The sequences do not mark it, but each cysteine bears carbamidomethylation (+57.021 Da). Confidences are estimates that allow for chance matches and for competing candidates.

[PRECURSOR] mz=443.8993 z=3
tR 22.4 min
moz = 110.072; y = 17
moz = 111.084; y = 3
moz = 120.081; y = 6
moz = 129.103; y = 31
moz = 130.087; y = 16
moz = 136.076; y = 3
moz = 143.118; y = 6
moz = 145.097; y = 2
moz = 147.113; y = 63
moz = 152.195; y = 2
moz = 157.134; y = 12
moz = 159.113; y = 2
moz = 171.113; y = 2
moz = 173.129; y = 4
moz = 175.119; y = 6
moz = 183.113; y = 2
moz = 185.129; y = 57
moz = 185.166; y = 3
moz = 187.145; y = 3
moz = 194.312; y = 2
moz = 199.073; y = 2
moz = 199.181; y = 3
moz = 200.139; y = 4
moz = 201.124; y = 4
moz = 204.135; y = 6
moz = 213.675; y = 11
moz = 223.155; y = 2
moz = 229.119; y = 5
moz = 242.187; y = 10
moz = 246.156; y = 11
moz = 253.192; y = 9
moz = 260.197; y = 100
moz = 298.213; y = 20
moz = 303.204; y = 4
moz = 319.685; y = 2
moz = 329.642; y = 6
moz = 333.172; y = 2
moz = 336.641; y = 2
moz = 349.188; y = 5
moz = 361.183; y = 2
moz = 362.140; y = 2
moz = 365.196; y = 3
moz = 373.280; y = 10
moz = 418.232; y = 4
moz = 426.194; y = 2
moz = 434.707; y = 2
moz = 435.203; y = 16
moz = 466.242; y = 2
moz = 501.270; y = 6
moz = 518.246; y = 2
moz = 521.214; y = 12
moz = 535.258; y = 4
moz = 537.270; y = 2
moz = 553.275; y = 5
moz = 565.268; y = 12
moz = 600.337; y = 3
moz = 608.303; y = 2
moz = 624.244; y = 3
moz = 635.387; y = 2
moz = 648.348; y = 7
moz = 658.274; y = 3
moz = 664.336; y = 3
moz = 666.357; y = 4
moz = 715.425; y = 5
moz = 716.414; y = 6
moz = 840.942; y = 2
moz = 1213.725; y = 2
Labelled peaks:
y1: 147.113
y2: 204.135
y3: 303.204
y4: 418.232
y5: 565.268
y6: 664.336
b3: 365.196
b4: 466.242
b5: 553.275
b6: 666.357
y1-H2O: 129.103
y1-NH3: 130.087
y5-CH4SO: 501.270
y6-CH4SO: 600.337
b6-H2O: 648.348
a2: 200.139
VM(+15.99)D internal: 362.140
imm. H: 110.072
Peptide candidates:
* NLHTSIVM(+15.99)DVGK (confidence 99%)
PTMs: oxidation on M8
Molecular formula: C56H96N16O19S
Calculated monoisotopic mass: 1328.6758 Da
Share of listed intensity explained: 33%
Backbone bonds with an ion: 9 of 11
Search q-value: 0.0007
Protein match: Xanthine dehydrogenase/oxidase (xdh, E7F022)
Organism: Danio rerio
Order not shown by the fragments: N1-H3

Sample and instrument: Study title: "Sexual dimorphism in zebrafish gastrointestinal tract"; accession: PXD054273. Sample organism: Danio rerio. Label-free proteomics of the zebrafish gastrointestinal tract to identify proteins underlying sexual dimorphism in digestion, absorption and drug metabolism. Conditions of this sample: material: gastrointestinal tract. Proteins were subjected to digestion with trypsin. MS2 spectra: HCD, acquired on Q Exactive HF.